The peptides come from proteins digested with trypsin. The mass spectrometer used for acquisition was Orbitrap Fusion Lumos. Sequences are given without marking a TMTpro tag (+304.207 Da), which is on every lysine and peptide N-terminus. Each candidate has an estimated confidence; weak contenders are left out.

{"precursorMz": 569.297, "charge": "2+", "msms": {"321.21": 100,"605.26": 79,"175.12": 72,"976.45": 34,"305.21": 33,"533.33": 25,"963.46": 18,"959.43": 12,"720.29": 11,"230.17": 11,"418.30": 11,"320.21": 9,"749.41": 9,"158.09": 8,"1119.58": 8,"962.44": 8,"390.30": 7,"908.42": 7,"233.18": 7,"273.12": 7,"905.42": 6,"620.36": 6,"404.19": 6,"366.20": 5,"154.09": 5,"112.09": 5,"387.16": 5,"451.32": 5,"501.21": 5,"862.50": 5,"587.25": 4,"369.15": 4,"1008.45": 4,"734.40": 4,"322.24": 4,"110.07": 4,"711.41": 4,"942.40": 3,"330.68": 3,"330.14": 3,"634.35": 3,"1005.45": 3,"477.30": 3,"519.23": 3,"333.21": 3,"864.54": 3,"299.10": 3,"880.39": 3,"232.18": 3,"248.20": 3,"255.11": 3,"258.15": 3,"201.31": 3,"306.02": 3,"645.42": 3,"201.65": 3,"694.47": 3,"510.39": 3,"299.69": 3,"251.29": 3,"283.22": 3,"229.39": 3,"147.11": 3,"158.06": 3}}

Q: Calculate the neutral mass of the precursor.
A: M = (m/z − 1.00728) × 2 = 1136.579 Da.

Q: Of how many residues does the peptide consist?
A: Length: 8 residues.

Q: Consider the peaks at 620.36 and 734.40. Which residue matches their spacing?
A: A difference of 114.04 is observed; it matches asparagine (N), residue mass 114.04.

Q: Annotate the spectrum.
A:
112.09,immonium R-NH3
158.09,y1-NH3
175.12,y1
273.12,y2-NH3
305.21,cleaved tag
330.14,y3-NH3
387.16,y4-NH3
390.30,a1
404.19,y4
418.30,b1
501.21,y5-NH3
533.33,b2
587.25,y6-H2O
605.26,y6
620.36,b3
720.29,y7
734.40,b4
963.46,b7

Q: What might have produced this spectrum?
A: {"IDSNGGDR": "95%"}

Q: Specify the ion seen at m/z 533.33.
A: m/z 533.33 = b2; the first 2 residues (ID), charge 1+.

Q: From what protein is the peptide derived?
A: F-box only protein 6 (Fbxo6, Q9QZN4), residues 94 to 101.

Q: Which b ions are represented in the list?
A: b1, b2, b3, b4 and b7.

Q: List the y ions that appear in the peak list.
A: y1, y4, y6 and y7.